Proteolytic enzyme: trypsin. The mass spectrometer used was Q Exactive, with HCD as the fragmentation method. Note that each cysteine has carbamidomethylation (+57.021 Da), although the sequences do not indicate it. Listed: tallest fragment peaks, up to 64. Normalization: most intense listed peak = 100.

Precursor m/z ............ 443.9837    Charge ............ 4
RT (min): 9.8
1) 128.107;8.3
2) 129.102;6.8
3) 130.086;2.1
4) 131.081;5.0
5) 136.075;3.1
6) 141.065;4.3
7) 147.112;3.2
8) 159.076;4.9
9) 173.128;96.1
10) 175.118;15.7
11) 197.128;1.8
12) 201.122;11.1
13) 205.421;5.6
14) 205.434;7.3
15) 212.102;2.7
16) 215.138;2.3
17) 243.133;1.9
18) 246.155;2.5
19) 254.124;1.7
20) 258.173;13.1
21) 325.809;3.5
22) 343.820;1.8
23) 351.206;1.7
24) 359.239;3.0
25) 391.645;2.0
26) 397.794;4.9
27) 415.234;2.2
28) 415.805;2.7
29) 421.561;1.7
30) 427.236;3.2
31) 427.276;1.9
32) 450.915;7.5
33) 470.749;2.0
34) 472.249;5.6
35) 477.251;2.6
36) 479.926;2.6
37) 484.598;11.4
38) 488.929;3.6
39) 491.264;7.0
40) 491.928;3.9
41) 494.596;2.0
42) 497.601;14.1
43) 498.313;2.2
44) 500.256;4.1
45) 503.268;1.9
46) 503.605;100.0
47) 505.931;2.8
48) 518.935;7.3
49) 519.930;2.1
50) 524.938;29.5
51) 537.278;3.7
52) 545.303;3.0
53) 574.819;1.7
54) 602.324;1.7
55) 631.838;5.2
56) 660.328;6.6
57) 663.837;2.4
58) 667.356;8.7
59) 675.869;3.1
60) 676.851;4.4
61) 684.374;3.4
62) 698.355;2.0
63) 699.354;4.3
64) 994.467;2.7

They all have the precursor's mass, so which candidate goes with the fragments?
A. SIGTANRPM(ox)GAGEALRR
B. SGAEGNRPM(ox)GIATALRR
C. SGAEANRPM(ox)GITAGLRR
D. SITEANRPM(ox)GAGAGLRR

Choice A, SIGTANRPM(ox)GAGEALRR. Series b and y, matched ions: 9 for A, 2 for B, 2 for C and 4 for D.

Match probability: 99%
Fragment assignments: 173.128 (a(2)), 524.938 (y(15)³⁺), 175.118 (y(1)), 258.173 (y(4)²⁺), 201.122 (b(2)), 472.249 (y(13)³⁺), 699.354 (y(13)-NH3²⁺), 537.278 (y(10)²⁺), 684.374 (y(6)-NH3), 505.931 (y(14)³⁺), 663.837 (y(12)-NH3²⁺), 415.234 (y(8)²⁺), 498.313 (y(4)-NH3), 427.276 (y(3)-NH3), 351.206 (y(6)²⁺)